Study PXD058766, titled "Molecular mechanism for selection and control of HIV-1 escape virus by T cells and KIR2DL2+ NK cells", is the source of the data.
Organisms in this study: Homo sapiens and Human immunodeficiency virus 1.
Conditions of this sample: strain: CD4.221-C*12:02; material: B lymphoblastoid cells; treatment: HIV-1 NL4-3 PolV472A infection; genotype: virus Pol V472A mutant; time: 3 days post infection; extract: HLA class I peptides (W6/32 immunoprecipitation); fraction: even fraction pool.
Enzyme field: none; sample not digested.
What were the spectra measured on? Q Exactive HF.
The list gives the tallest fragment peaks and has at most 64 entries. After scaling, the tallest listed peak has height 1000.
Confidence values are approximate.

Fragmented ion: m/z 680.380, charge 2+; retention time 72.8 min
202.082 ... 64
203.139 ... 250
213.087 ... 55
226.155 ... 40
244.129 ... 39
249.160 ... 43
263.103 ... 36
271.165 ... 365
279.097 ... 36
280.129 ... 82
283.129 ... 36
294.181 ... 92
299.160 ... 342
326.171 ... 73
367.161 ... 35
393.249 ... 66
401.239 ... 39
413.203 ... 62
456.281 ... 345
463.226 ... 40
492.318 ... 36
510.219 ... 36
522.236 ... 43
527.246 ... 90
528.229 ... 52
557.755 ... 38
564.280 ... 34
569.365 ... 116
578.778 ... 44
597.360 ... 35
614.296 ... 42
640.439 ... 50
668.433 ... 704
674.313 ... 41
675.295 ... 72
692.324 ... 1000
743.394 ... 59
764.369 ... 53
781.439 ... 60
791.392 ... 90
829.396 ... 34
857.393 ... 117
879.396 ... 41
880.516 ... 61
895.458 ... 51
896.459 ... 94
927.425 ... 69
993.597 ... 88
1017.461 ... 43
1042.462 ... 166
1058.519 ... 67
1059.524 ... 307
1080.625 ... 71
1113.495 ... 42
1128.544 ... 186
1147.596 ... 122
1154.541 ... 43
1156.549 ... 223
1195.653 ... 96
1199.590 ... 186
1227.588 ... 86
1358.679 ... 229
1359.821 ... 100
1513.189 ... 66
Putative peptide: VIKDLVPDLSNF
Estimated probability: 0.99
PTMs: none
Theoretical neutral mass: 1358.7446 Da
Explained intensity: 42%
Source protein: Succinate dehydrogenase [ubiquinone] iron-sulfur subunit, mitochondrial (SDHB, P21912)
Protein positions: 135-146
Measured neutral mass: 1358.745 Da
Fragment assignments: 263.103 (y2-NH3), 280.129 (y2), 326.171 (internal PDL), 367.161 (y3), 413.203 (internal PDLS), 456.281 (b4), 527.246 (internal PDLSN), 569.365 (b5), 640.439 (a6), 668.433 (b6), 674.313 (y6-H2O), 675.295 (y6-NH3), 692.324 (y6), 791.392 (y7), 880.516 (b8), 993.597 (b9), 1080.625 (b10), 1147.596 (y10)